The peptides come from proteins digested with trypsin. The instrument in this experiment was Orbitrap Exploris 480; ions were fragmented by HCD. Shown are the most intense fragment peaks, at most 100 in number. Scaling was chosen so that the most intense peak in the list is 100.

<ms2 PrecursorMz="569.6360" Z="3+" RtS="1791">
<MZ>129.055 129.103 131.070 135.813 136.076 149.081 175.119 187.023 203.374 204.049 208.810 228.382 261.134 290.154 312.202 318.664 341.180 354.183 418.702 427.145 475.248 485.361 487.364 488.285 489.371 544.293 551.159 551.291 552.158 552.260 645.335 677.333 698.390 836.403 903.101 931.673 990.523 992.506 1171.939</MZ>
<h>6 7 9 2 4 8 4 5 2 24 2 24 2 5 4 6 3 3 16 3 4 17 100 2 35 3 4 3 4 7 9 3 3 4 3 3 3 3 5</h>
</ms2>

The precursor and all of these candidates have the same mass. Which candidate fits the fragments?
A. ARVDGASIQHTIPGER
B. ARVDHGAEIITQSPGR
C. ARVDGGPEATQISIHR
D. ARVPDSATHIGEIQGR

B: ARVDHGAEIITQSPGR. The b and y ion matches total 1 for A, 9 for B, 1 for C and 1 for D.

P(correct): 0.99
Labelled peaks:
| m/z | ion |
|---|---|
| 175.119 | y1 |
| 544.293 | y5 |
| 645.335 | y6 |
| 290.154 | b5 2+ |
| 318.664 | b6 2+ |
| 354.183 | b7 2+ |
| 836.403 | b8 |
| 418.702 | b8 2+ |
| 475.248 | b9 2+ |